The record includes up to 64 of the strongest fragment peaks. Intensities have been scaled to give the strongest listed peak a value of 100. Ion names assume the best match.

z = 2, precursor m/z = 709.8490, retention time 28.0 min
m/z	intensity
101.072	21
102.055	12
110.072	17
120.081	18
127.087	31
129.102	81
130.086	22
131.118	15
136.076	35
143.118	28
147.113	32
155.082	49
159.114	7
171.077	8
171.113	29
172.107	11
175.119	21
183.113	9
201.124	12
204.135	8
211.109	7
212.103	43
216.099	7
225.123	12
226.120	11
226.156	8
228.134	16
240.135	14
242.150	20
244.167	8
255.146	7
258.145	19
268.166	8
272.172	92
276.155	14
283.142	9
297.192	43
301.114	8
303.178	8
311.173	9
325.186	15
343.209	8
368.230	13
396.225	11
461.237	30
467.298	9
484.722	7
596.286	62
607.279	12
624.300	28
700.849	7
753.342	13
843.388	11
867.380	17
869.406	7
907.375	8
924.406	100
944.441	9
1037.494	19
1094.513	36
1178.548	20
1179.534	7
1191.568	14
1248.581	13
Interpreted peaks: 147.113 [y1 +K], 276.155 [y2 +E], 461.237 [y4 +GQ], 624.300 [y5 +Y], 753.342 [y6 +E], 867.380 [y7 +N], 924.406 [y8 +G], 1037.494 [y9 +L], 1094.513 [y10 +G], 1191.568 [y11 +P], 596.286 [y11^2], 1248.581 [y12 +G], 171.113 [b2 +VA], 228.134 [b3 +G], 325.186 [b4 +P], 129.102 [y1-H2O], 130.086 [y1-NH3], 258.145 [y2-H2O], 607.279 [y5-NH3], 907.375 [y8-NH3], 143.118 [a2], 297.192 [a4], 700.849 [precursor-H2O^2], 127.087 [internal GP-CO], 155.082 [internal GP], 212.103 [internal GPG], 226.120 [internal AGP], 268.166 [internal PGL], 283.142 [internal AGPG], 301.114 [internal GNE], 101.072 [immonium Q], 102.055 [immonium E], 136.076 [immonium Y]
Top candidate: VAGPGLGNEYGQEK
Estimated confidence: 0.99
Other possibilities: n/a
Modifications: none
Precursor error: -0.2 ppm
Intensity explained: 68%
Bonds covered: 11 of 13
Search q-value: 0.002
Protein: Innexin inx3 (Inx3, Q9VAS7)
Measured neutral mass: 1417.683 Da
Termini: one end was not made by the enzyme
Residues whose order the peaks leave open: V1-A2, G11-Q12

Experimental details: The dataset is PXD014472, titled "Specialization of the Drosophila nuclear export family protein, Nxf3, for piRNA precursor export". The specimen is from Drosophila melanogaster. Ovaries from about 100 w1118 flies lysed in RIPA buffer, Nxf3 immunoprecipitated with an antibody on protein A/G magnetic beads, trypsin-digested on beads, analysed on a Q Exactive HF and searched with SequestHT in Proteome Discoverer 2.2. Recorded for this sample: strain: w1118; material: ovary; genotype: wild type (control); time: 3-5 days old; treatment: Nxf3 immunoprecipitation; extract: anti-Nxf3 immunoprecipitate, on-bead trypsin digest. Cleaved with trypsin. Data were collected with HCD fragmentation on Q Exactive HF.